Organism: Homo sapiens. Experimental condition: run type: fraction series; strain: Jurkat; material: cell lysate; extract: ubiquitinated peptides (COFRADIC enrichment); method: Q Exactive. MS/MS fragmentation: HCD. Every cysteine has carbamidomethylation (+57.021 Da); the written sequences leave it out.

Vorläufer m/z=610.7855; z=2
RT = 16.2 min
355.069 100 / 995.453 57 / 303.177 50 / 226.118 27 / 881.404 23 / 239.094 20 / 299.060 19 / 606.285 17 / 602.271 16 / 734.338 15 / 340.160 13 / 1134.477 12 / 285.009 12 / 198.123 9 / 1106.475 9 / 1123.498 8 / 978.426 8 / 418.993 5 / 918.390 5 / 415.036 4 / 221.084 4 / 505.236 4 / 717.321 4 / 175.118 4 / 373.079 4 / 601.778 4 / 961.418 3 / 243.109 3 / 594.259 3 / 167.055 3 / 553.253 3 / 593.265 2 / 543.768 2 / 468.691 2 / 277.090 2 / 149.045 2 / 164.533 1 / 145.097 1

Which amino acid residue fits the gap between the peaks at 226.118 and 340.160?
Delta = 114.042; match: asparagine (N) (residue mass 114.043).

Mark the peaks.
y1 +R 175.118
y2 +Q 303.177
y4 +SD 505.236
y5 +T 606.285
y6 +Q 734.338
y7 +F 881.404
y8 +N 995.453
y9 +Q 1123.498
b2 +PQ 226.118
b3 +N 340.160
b8 918.390
y6-17 717.321
y8-17 978.426
y9-17 1106.475
y9-18^2 553.253
a2 198.123
precursor-18^2 601.778
precursor-17^2 602.271
internal QN 243.109

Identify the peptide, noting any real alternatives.
PQNFQTSDQR (99%)

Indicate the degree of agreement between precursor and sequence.
The error is -1.4 ppm relative to the theoretical m/z of 610.7864.

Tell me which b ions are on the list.
b2, b3 and b8.